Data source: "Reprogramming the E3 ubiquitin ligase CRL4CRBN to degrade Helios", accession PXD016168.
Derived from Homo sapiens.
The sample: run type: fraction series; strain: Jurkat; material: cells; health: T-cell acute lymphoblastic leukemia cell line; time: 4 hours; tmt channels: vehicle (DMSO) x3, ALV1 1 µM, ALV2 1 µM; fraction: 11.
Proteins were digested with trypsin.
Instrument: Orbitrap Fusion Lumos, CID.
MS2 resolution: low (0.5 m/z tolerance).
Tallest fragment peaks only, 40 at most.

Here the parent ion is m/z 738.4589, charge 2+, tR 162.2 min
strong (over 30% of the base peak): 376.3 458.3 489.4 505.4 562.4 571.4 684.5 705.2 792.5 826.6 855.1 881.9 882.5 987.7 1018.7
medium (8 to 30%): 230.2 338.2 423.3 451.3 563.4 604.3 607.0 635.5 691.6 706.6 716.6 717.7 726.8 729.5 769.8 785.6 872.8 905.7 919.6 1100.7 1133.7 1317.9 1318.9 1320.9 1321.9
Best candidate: [+229.1629]-LDLITSDLK[+229.1629] [confident]
Molecular formula: C61[13C]8H120N12[15N]2O20; Theoretical neutral mass: 1474.9012 Da; Share of listed intensity explained: 46%; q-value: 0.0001; Protein: Microtubule-actin cross-linking factor 1, isoforms 1/2/3/4/5 (MACF1, Q9UPN3); Protein positions: 2568-2576; Protein's organism: Homo sapiens
Peaks accounted for: 489.4 = y_2, 987.7 = b_7, 458.3 = b_2, 1018.7 = y_7, 792.5 = y_5, 376.3 = y_1, 684.5 = b_4, 571.4 = b_3, 905.7 = y_6, 729.5 = parent-18^2, 1133.7 = y_8, 691.6 = y_4, 1100.7 = b_8, 785.6 = b_5, 604.3 = y_3